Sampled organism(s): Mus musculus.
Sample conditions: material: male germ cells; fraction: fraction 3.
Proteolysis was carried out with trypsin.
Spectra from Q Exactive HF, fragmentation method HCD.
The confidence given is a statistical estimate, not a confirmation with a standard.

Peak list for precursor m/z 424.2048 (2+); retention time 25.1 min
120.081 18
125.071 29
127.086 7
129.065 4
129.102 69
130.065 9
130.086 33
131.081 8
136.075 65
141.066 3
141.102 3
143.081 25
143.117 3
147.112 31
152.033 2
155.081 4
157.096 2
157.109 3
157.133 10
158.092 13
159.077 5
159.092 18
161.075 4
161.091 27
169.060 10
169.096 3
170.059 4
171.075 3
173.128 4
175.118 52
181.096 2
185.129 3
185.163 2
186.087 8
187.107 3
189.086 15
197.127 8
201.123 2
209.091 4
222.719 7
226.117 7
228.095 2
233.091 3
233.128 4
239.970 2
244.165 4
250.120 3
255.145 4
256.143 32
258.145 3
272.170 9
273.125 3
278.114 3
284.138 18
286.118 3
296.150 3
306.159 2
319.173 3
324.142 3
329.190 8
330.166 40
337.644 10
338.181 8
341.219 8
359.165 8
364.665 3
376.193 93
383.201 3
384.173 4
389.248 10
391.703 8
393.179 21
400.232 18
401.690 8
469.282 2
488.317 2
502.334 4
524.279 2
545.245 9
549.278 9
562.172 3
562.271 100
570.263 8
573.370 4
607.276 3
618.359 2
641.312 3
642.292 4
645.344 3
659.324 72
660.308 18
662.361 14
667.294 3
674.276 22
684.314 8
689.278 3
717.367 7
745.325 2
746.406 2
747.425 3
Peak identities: 157.109 [y(1)-H2O+], 158.092 [y(1)-NH3+], 159.092 [imm. W], 161.091 [a(2)+], 171.075 [b(2)-H2O+], 175.118 [y(1)+], 189.086 [b(2)+], 258.145 [a(3)+], 273.125 [y(5)-NH3++], 319.173 [y(3)+], 330.166 [y(6)++], 359.165 [y(4)-NH3+], 376.193 [y(4)+], 545.245 [y(5)-NH3+], 562.271 [y(5)+], 641.312 [y(6)-H2O+], 642.292 [y(6)-NH3+], 659.324 [y(6)+]
Proposed peptide: STPWGGSR
Estimated confidence: firm
Molecular formula: C36H54N12O12
Theoretical neutral mass: 846.3984 Da
Explained intensity: 39%
Protein match: Nucleoporin NUP42 (Nup42, Q8CIC2)
Residues: 68-75
Precursor neutral mass: 846.395 Da
Order taken from the database: S1-T2, G6-S7